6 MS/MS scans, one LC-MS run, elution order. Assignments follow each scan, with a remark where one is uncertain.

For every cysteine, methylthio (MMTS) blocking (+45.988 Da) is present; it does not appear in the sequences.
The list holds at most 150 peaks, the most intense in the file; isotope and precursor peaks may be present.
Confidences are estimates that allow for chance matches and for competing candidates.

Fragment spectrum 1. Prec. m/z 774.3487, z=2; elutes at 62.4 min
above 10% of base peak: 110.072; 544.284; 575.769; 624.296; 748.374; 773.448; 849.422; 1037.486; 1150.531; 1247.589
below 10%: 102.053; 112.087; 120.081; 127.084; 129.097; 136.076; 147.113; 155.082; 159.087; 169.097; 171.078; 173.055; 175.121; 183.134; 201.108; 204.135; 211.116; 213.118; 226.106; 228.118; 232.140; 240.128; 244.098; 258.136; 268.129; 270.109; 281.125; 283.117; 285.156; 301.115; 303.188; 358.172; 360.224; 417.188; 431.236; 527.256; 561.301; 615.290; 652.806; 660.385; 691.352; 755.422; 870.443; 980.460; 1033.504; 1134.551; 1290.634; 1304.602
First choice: GDAGPP[+15.9949]GMTGFP[+15.9949]GAAGR - moderate
Fragment ions: immonium R-NH3 112.087, immonium F 120.081, internal GP 155.082, internal P[+15.9949]G 171.078, b2 173.055, y1 175.121, y2 232.140, internal GPP[+15.9949] 268.129, b4 301.115, y5 431.236, y6-NH3 527.256, y6 544.284, y12²⁺ 575.769, y13-H2O²⁺ 615.290, y13²⁺ 624.296, y14²⁺ 652.806, y7 691.352, y8 748.374, y9 849.422, y10 980.460, y11 1037.486, y12 1150.531, y13 1247.589, y14 1304.602

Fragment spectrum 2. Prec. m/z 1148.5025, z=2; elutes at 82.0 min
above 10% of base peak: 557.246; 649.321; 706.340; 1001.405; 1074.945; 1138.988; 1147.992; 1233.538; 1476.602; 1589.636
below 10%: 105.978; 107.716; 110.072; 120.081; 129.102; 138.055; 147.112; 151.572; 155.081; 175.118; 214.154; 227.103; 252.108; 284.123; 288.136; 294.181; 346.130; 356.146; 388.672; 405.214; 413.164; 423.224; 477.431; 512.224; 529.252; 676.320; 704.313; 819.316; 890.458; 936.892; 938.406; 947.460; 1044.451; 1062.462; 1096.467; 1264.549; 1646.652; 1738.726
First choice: ASFNHFDKDHCGALGPEEFK isolated at M+1 - very high
Elemental formula: C101H143N27O31S2; Share of listed intensity explained: 84%; Protein match: Alpha-actinin-4 (ACTN4, Q90734)
Fragment ions: immonium H 110.072, immonium F 120.081, y1-H2O 129.102, y1 147.112, internal GP 155.081, internal PE 227.103, internal NH 252.108, internal GPE 284.123, b3-H2O 288.136, y2 294.181, internal PEE 356.146, y3-H2O 405.214, internal GPEE 413.164, y3 423.224, a5 529.252, b5 557.246, y5 649.321, a6 676.320, b6 704.313, y6 706.340, y8 890.458, b17²⁺ 936.892, y16²⁺ 938.406, b18²⁺ 1001.405, b9-H2O 1044.451, b9 1062.462, b19²⁺ 1074.945, y10 1096.467, precursor-H2O²⁺ 1138.988, precursor²⁺ 1147.992, y11 1233.538, b14 1589.636

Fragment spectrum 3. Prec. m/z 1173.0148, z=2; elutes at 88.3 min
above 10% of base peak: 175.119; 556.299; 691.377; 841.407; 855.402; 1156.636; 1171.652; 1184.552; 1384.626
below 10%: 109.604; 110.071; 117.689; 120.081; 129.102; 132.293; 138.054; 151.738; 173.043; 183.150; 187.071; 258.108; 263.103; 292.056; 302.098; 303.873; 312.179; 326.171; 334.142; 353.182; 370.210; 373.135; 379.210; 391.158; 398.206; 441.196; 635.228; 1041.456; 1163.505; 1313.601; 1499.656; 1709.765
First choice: FDAGEDPLDAESQQGGGNPFHR isolated at M+1 - very high
Elemental formula: C99H142N30O37; Share of listed intensity explained: 48%; Protein match: DnaJ homolog subfamily C member 3 (DNAJC3, Q5ZI13)
Fragment ions: immonium H 110.071, immonium F 120.081, y1 175.119, internal DA 187.071, internal AGE 258.108, b2 263.103, internal GED 302.098, y2 312.179, internal DPL 326.171, b3 334.142, internal DAGE 373.135, b4 391.158, internal DPLD 441.196, y4 556.299, b6 635.228, y8 841.407, y16²⁺ 855.402, y20²⁺ 1041.456, precursor-H2O²⁺ 1163.505, y11 1184.552, y12 1313.601, y13 1384.626, y14 1499.656

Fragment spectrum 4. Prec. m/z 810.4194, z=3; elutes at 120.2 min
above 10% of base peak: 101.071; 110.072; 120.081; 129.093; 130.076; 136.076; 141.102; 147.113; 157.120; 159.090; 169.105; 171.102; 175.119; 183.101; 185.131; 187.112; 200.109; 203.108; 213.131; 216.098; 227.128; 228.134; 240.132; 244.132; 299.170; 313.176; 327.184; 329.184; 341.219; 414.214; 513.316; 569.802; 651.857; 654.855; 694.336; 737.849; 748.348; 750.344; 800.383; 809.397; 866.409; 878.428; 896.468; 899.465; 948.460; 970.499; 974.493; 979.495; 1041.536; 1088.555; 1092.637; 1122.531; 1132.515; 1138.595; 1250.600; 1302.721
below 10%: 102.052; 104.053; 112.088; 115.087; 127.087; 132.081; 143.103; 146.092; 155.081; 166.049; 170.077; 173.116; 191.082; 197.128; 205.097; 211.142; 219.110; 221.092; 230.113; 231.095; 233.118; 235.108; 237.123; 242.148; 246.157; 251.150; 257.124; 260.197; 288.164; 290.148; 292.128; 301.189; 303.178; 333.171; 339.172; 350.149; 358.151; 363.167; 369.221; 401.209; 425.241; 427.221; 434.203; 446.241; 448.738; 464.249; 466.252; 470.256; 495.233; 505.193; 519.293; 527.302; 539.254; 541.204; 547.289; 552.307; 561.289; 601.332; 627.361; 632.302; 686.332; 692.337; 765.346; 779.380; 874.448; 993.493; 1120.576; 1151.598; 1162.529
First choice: TETITGFQIDAIPAASGQNPIQR isolated at M+1 - high
Elemental formula: C105H170N30O36; Share of listed intensity explained: 25%; Protein match: Fibronectin (FN1, P11722)
Fragment ions: immonium Q 101.071, immonium R-NH3 112.088, immonium F 120.081, y1 175.119, internal ASG 216.098, internal AAS 230.113, b2 231.095, internal PAA 240.132, y2 303.178, b4-H2O 427.221, internal TGFQ 434.203, internal GFQI 446.241, y4 513.316, y11-NH3²⁺ 561.289, y11²⁺ 569.802, y5 627.361, b8 878.428, y8 899.465, y9 970.499, b9-NH3 974.493, y10 1041.536, y11-H2O 1120.576, y11 1138.595

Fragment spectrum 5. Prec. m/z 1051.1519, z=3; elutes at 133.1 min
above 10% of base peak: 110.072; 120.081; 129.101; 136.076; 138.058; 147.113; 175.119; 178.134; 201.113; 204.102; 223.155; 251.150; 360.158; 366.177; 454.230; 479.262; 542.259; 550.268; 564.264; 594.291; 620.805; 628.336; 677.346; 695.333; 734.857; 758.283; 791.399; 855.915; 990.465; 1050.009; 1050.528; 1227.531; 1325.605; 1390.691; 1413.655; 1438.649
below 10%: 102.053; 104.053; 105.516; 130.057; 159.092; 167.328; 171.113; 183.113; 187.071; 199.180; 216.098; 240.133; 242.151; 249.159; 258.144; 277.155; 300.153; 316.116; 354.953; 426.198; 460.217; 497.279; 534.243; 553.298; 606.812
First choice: HIDIDPNNAHILDGNAPDLQVECDAFEK isolated at M+2 - very high
Elemental formula: C134H205N37O47S2; Share of listed intensity explained: 49%; Protein match: Glucosamine-6-phosphate isomerase (GNPDA2, A0A8V0YL49)
Fragment ions: immonium E 102.053, immonium H 110.072, immonium F 120.081, y1-H2O 129.101, y1 147.113, internal DA 187.071, a2 223.155, b4²⁺ 240.133, internal LQ 242.151, b2 251.150, y2-H2O 258.144, b3 366.177, internal PDLQ 454.230, b8²⁺ 460.217, b4 479.262, internal PNNAH 534.243, internal PDLQV 553.298, b10²⁺ 564.264, b5 594.291, b11²⁺ 620.805, b12²⁺ 677.346, b13²⁺ 734.857, y6 758.283, b16²⁺ 855.915, b9 990.465, y10 1227.531

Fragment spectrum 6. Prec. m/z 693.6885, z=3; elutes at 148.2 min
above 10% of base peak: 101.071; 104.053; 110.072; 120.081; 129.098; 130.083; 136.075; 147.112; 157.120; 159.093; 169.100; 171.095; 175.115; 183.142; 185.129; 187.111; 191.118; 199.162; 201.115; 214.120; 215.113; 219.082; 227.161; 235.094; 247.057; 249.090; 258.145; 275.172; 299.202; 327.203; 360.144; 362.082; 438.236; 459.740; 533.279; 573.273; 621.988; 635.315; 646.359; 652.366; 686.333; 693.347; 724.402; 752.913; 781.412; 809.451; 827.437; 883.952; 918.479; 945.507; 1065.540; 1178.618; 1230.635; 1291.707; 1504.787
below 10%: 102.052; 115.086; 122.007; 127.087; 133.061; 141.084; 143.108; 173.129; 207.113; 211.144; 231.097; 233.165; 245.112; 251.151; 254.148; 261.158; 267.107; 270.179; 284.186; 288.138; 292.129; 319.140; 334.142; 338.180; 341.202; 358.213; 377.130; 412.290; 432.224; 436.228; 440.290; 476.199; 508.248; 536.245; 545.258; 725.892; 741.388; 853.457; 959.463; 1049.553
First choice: VDPCIGGVILFHETLYQK isolated at M+1 - very high
Elemental formula: C95H148N22O26S2; Share of listed intensity explained: 45%; Protein match: Fructose-bisphosphate aldolase (ALDOA, A0A8V0X7U8)
Fragment ions: immonium Q 101.071, immonium H 110.072, immonium F 120.081, immonium Y 136.075, y1 147.112, a2 187.111, internal GGV 214.120, y2-NH3 258.145, y2 275.172, internal IGGV 327.203, internal PCI 360.144, internal DPC 362.082, internal CIGG 377.130, y3 438.236, y7²⁺ 459.740, y8²⁺ 533.279, y16³⁺ 621.988, y10²⁺ 646.359, y5 652.366, y12²⁺ 724.402, y13²⁺ 752.913, y6 781.412, y14²⁺ 809.451, y15²⁺ 883.952, y7 918.479, y8 1065.540, y9 1178.618, y10 1291.707

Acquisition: organism=Gallus gallus. The study asks how chicken astrovirus infection, linked to white chick syndrome, changes the spleen proteome. Twenty-one-day-old specific-pathogen-free White Leghorn chickens were orally infected with the virus or given PBS, and spleens taken 4 days later were compared by label-free quantitative proteomics and integrated with earlier RNA-seq data. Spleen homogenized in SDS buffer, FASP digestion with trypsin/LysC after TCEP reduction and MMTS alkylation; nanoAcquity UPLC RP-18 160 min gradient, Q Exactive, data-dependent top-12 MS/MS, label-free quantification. Recorded for this sample: strain: specific-pathogen-free White Leghorn; material: spleen; time: 4 days post-infection. Protease for the digest: trypsin. Data were collected on Q Exactive.